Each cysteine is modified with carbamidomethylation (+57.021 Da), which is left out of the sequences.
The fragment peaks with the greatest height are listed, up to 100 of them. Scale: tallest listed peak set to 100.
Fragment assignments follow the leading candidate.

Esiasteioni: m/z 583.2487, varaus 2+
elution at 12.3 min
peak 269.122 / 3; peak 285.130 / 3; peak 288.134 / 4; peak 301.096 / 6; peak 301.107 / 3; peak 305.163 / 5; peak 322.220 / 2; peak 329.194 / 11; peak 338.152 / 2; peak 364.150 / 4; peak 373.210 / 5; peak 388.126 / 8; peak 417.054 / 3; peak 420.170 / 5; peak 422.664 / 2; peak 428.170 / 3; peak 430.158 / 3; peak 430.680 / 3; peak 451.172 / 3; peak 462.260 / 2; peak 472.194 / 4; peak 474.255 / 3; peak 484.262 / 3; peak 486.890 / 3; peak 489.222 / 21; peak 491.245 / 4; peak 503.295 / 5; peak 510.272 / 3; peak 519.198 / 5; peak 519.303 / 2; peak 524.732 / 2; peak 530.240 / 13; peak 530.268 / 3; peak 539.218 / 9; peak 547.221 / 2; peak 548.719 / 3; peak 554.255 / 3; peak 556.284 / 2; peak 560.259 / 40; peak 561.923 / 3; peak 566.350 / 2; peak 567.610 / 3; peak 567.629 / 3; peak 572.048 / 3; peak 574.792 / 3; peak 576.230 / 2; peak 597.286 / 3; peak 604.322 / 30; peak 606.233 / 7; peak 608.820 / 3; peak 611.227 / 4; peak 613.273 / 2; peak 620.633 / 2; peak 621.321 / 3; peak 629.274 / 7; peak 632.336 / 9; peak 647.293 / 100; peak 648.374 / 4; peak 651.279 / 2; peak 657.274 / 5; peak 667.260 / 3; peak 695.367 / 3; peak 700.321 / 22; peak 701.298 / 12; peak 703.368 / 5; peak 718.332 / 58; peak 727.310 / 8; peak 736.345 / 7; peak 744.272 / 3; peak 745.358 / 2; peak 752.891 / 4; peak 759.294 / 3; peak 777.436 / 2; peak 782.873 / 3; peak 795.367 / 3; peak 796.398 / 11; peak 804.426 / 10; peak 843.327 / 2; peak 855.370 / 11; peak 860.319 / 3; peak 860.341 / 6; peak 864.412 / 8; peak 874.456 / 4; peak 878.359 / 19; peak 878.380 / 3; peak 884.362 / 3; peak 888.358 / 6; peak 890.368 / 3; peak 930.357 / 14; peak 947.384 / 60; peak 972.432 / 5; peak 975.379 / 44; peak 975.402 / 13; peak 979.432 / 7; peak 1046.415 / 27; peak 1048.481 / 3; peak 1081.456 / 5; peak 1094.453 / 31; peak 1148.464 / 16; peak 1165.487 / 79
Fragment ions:
b2: 288.13
a3: 420.17
b3-H2O: 430.16
y7-H2O 2+: 430.68
b4: 519.20
y4: 560.26
b5: 606.23
y5-H2O: 629.27
y5: 647.29
y6-H2O: 700.32
y6-NH3: 701.30
y6: 718.33
y7-H2O: 860.34
y7: 878.36
prec: 1165.49
Candidate sequences:
1) WTCASQPCR	65%
2) WTACSQPCR	5%
Two adjacent residues could be the other way round.
Observed mass: 1164.483 Da

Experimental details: Sample from Mus musculus. Recorded for this sample: material: bone marrow myeloma cells; treatment: immunoprecipitation with anti-YBX1 antibody; extract: YBX1 immunoprecipitate, in-gel trypsin digest. The proteins underwent trypsin digestion. Mass spectrometer Q Exactive HF, fragmentation CID.